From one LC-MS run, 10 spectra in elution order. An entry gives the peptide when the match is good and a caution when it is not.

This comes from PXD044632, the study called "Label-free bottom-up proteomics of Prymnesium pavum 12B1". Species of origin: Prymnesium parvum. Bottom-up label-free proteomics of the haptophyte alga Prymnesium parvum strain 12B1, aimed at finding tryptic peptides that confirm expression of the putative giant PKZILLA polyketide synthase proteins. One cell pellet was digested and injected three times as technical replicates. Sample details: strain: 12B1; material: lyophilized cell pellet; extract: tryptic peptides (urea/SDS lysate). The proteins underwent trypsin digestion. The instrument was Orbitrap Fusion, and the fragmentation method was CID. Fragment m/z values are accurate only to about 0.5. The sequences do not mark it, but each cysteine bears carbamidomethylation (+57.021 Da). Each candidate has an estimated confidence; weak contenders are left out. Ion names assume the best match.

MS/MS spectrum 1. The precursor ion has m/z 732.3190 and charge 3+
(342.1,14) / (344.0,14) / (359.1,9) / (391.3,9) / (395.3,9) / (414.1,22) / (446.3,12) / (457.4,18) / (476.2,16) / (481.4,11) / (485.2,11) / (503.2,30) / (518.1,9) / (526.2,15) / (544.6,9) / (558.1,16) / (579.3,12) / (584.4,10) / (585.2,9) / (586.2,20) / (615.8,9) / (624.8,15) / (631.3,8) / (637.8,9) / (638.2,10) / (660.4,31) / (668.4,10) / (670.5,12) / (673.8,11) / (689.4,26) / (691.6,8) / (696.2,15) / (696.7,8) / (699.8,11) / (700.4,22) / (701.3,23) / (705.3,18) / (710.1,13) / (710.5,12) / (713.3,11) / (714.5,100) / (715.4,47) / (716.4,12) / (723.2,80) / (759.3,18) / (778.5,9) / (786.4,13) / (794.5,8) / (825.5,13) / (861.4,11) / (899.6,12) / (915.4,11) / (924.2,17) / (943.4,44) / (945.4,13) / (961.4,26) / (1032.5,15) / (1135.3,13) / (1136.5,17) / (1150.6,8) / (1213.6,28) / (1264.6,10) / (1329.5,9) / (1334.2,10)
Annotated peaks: nothing assigned
Match: not identified
Precursor neutral mass: 2193.935 Da

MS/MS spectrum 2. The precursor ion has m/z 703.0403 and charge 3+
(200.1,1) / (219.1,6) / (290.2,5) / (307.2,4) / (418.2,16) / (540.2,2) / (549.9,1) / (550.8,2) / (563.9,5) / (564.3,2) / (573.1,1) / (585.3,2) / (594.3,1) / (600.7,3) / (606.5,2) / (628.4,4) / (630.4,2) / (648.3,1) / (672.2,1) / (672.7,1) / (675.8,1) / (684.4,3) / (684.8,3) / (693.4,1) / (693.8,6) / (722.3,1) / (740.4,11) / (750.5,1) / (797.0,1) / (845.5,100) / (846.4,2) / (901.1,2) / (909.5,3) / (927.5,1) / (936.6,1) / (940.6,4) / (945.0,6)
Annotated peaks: nothing assigned
Match: not identified
Precursor neutral mass: 2106.099 Da

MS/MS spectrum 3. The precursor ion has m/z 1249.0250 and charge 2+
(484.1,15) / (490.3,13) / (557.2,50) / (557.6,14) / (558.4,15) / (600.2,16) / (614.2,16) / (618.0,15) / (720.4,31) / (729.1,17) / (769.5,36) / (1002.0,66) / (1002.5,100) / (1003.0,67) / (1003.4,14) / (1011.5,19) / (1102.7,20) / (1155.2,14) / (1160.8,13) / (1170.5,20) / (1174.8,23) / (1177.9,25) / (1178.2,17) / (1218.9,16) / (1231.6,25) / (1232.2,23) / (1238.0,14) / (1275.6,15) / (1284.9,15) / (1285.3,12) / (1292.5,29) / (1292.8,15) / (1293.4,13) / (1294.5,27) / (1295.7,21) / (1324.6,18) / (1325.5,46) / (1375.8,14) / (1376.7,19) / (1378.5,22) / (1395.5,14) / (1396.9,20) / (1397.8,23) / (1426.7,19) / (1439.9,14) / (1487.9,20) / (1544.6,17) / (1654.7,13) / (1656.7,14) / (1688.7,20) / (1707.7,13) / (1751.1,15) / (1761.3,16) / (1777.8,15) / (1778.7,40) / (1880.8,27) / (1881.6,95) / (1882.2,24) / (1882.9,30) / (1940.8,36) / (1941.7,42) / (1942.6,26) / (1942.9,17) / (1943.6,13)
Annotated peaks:
m/z 557.2: y5+
m/z 1941.7: b19+ isotope
m/z 1940.8: b19+
m/z 720.4: y6+
m/z 1880.8: y18+
m/z 1378.5: y14-NH3+
m/z 1688.7: b17-H2O+
m/z 1324.6: y13+
m/z 1178.2: y22++
m/z 600.2: b6-NH3+
m/z 1777.8: b18+
m/z 1395.5: y14+
m/z 1654.7: y16+
Match: AACDAQPECVAGGCSATAYPADVR
Conf.: 90%
From protein: Apple domain-containing protein (AB1Y20_005674, A0AB34J4W4)
Residues: 285-308
Precursor neutral mass: 2496.035 Da

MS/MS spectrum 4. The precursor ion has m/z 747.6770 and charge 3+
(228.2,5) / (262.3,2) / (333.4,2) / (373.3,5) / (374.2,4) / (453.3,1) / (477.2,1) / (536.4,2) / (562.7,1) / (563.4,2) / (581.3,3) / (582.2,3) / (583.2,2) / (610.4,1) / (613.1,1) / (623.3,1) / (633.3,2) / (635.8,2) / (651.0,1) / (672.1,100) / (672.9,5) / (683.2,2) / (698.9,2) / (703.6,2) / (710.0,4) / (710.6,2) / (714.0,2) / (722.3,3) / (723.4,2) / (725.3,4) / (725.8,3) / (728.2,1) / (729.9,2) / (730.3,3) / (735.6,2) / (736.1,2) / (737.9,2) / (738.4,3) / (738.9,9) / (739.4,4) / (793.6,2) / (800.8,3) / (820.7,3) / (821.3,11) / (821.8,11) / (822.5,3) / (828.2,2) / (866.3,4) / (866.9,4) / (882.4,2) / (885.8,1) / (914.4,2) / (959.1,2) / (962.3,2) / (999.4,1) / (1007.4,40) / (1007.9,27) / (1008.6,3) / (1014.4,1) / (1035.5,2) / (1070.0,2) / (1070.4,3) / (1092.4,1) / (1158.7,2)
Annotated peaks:
m/z 672.1: y17+++
m/z 1007.4: y17++
m/z 228.2: b2+
m/z 866.3: y14++
m/z 800.8: y13++
m/z 722.3: b13++
m/z 959.1: y16++
Match: INPGQMSNEDQTKFDTLM[Oxidation]R
Conf.: 99%
From protein: DUF6815 domain-containing protein (AB1Y20_023403, A0AB34JDR4)
Residues: 1007-1025
Precursor neutral mass: 2240.009 Da

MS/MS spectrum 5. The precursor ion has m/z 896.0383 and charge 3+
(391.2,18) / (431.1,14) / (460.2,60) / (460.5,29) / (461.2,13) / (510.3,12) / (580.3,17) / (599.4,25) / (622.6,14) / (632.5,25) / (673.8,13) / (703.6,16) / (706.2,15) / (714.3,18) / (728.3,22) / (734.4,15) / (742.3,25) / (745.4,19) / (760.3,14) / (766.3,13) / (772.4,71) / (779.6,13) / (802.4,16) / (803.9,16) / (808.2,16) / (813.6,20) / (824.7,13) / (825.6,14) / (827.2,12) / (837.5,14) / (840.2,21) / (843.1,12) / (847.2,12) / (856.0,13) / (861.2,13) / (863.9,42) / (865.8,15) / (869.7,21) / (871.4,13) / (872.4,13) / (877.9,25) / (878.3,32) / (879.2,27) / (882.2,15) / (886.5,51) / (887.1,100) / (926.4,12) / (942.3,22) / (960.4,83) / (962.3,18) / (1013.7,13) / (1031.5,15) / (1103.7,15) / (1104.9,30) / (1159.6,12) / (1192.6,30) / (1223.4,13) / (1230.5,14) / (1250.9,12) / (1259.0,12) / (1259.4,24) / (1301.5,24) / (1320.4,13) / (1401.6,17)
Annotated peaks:
m/z 960.4: b8+
m/z 772.4: y7+
m/z 460.2: y4+
m/z 886.5: y8+
m/z 863.9: y16++
m/z 1104.9: b20-H2O++
m/z 1259.4: b11+
m/z 942.3: b8-H2O+
m/z 714.3: y13++
m/z 431.1: b4-H2O+
Match: FEATFGCM[Oxidation]PDSPNCAVNPSQPSEK
Conf.: 90%
From protein: Cellulase (AB1Y20_019699, A0AB34JRP6)
Residues: 155-178
Precursor neutral mass: 2685.093 Da

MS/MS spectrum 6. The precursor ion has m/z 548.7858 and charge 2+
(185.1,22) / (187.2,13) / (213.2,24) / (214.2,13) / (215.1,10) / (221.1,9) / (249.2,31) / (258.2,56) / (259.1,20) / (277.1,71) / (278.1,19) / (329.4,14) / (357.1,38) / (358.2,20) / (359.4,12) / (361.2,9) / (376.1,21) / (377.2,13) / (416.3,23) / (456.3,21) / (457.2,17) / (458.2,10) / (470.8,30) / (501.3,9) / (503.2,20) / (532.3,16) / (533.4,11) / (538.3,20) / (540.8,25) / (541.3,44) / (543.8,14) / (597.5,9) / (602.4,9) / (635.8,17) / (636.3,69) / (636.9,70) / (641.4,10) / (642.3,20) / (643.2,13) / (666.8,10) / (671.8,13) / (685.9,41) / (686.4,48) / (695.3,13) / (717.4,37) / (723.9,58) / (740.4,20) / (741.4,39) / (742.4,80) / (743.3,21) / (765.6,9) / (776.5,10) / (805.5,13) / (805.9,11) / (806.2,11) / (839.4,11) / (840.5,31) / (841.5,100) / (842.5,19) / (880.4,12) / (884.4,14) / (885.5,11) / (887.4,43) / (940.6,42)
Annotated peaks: nothing assigned
Match: unassigned
Precursor neutral mass: 1095.557 Da

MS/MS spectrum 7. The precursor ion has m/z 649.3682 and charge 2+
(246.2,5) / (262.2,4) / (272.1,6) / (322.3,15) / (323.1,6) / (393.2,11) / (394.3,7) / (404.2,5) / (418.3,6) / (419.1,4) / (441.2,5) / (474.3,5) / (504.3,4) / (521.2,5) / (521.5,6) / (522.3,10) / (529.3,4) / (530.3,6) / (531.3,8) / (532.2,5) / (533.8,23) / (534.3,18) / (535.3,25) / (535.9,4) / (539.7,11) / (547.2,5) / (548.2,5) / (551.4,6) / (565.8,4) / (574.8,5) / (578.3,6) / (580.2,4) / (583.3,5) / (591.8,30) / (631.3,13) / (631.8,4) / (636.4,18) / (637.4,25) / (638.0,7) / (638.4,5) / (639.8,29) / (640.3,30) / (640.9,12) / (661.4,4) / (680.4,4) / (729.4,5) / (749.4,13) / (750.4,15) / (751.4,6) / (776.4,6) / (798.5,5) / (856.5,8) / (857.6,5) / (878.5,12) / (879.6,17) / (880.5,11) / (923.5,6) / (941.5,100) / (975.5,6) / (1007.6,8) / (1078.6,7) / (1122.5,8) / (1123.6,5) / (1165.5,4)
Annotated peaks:
m/z 640.3: precursor-H2O++
m/z 322.3: b3+
m/z 749.4: y6+
m/z 393.2: b4+
m/z 522.3: y4+
m/z 531.3: b5-H2O+
m/z 776.4: b7+
m/z 262.2: y2+
m/z 504.3: y4-H2O+
Match: LHAARQVLFDK
Conf.: 30%
Other possibilities: none of these, 70%
Precursor neutral mass: 1296.722 Da

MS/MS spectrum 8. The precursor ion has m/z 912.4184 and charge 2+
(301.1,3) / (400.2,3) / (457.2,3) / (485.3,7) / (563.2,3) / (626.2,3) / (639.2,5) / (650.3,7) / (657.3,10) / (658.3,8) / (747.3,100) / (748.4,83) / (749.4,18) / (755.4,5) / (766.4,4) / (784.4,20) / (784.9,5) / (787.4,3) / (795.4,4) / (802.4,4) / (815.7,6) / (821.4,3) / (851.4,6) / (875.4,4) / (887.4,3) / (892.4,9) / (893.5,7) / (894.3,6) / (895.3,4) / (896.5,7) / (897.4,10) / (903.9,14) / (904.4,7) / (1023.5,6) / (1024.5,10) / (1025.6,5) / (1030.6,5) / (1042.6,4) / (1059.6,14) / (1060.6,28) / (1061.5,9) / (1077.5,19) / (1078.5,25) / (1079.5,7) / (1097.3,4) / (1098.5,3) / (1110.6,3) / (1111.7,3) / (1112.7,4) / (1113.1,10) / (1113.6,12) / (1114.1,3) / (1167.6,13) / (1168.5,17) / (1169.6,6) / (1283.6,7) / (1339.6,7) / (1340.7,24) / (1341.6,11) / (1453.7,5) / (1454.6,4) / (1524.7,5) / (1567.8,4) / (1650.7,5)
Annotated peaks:
m/z 747.3: y7+
m/z 1077.5: b11+
m/z 1059.6: b11-H2O+
m/z 1167.6: y11+
m/z 657.3: b7+
m/z 897.4: b10-NH3+
m/z 892.4: y8-H2O+
m/z 896.5: b10-H2O+
m/z 1339.6: y13+
m/z 650.3: y6+
m/z 485.3: b5+
m/z 1023.5: y9+
m/z 755.4: y15++
m/z 639.2: b7-H2O+
m/z 563.2: y5+
m/z 457.2: a5+
m/z 1110.6: y10+
Match: WAGGLGDGSLYPSGMAER
Conf.: 90%
From protein: Glutathione transferase (AB1Y20_001821, A0AB34K9P9)
Residues: 100-117
Precursor neutral mass: 1822.822 Da

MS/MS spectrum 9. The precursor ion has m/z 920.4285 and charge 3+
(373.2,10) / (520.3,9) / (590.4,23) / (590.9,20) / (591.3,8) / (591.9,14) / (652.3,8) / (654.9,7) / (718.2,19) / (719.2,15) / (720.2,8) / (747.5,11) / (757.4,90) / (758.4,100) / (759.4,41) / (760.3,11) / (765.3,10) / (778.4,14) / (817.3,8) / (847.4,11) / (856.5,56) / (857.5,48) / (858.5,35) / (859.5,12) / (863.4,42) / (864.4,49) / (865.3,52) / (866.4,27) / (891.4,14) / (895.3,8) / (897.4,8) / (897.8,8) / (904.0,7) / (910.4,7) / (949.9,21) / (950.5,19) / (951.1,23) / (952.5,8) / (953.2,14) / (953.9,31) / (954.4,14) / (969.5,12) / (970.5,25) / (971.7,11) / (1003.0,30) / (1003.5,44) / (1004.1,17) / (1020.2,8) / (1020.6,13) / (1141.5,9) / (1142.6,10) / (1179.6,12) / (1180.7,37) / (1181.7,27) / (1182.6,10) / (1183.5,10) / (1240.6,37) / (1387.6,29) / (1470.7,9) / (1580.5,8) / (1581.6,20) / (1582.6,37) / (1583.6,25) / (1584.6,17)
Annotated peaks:
m/z 757.4: y7+
m/z 856.5: y8+
m/z 863.4: b8+
m/z 590.4: y11++
m/z 950.5: b9+
m/z 1179.6: y11+ or b21++
m/z 969.5: y9+
m/z 1580.5: b14+
m/z 654.9: y12++
Match: SGSCCVLVSEENEEPIIVPEEVAGR
Conf.: 90%
From protein: Fructose-1,6-bisphosphatase, cytosolic (AB1Y20_002302, A0AB34JBB3)
Residues: 90-114
Precursor neutral mass: 2758.264 Da

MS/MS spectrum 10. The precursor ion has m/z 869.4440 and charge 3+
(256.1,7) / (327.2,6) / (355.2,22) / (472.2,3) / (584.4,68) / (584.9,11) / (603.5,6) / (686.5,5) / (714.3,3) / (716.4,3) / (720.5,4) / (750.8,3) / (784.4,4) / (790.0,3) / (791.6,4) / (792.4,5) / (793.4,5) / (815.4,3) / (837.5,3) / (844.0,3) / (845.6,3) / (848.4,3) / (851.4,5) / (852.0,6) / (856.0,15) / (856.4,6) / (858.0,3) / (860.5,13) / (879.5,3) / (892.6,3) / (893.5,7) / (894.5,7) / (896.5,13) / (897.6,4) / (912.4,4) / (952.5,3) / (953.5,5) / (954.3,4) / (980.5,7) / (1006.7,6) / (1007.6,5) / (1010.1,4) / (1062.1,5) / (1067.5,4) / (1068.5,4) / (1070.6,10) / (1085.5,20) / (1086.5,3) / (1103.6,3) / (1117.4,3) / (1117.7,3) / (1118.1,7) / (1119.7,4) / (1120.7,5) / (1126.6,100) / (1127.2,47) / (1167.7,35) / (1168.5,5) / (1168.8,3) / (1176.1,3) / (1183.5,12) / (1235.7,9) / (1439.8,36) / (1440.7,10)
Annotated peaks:
m/z 1126.6: y21++
m/z 584.4: y11++
m/z 1439.8: b14+
m/z 1167.7: y11+
m/z 355.2: b4+
m/z 856.0: y16++
m/z 896.5: b9+ or b18++
m/z 1440.7: b14+ isotope
m/z 1070.6: y10+
m/z 1235.7: b12+
m/z 256.1: b3+
m/z 327.2: a4+
m/z 603.5: y5+
m/z 686.5: y13++
m/z 1168.5: y11+ isotope
m/z 912.4: y17++
m/z 720.5: b14++
m/z 879.5: b9-NH3+
m/z 716.4: y6+
m/z 815.4: y7+
m/z 1176.1: y22++
m/z 750.8: y14++
Match: AALVPGNCLPLEGM[Oxidation]PPGTVINNVEK
Conf.: 90%
From protein: 60S ribosomal protein L8 (AB1Y20_016819, A0AB34I923)
Residues: 94-118
Precursor neutral mass: 2605.310 Da